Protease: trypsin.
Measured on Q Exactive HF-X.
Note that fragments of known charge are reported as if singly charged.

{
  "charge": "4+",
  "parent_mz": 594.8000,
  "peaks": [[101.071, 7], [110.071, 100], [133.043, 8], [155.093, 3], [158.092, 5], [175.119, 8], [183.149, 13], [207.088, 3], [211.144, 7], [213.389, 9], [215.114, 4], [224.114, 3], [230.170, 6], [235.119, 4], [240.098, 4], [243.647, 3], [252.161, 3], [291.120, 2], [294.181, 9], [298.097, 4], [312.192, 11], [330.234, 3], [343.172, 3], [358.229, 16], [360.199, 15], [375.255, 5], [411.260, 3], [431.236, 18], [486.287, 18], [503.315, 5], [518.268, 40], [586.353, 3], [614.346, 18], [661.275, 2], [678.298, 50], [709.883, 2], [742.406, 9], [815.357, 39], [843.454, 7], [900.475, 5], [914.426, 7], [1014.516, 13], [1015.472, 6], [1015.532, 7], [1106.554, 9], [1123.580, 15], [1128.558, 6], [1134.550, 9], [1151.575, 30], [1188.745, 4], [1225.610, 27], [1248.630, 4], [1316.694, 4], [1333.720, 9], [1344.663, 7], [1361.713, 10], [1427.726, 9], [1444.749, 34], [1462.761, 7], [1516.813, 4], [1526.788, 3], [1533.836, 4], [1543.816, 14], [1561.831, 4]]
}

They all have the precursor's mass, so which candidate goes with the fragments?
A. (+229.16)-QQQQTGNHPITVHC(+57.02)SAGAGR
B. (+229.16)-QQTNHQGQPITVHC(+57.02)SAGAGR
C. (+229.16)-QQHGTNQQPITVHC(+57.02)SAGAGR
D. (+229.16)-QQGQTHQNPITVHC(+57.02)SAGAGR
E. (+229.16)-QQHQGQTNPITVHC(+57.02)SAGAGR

(+229.16)-QQQQTGNHPITVHC(+57.02)SAGAGR (A). In terms of matched b and y ions, the counts are 22 for A, 17 for B, 17 for C, 17 for D and 17 for E.

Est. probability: 0.99
Annotated peaks:
* 101.071 = imm. Q
* 110.071 = imm. H
* 133.043 = imm. C(cam)
* 158.092 = y1-NH3
* 175.119 = y1
* 183.149 = PI-CO internal
* 211.144 = PI internal
* 215.114 = y2-NH3
* 230.170 = cleaved tag
* 235.119 = HP internal
* 294.181 = PIT-H2O internal
* 298.097 = HC(+57.02) internal
* 312.192 = PIT internal
* 330.234 = a1
* 343.172 = y4-NH3
* 358.229 = b1
* 360.199 = y4
* 411.260 = PITV internal
* 431.236 = y5
* 486.287 = b2
* 518.268 = y6
* 586.353 = a3
* 614.346 = b3
* 661.275 = y7-NH3
* 678.298 = y7
* 742.406 = b4
* 815.357 = y8
* 843.454 = b5
* 900.475 = b6
* 914.426 = y9
* 1014.516 = b7
* 1015.472 = y10
* 1123.580 = a8
* 1128.558 = y11
* 1134.550 = b8-NH3
* 1151.575 = b8
* 1225.610 = y12
* 1248.630 = b9
* 1333.720 = a10
* 1361.713 = b10
* 1444.749 = b11-H2O
* 1462.761 = b11
* 1533.836 = a12
* 1543.816 = b12-H2O
* 1561.831 = b12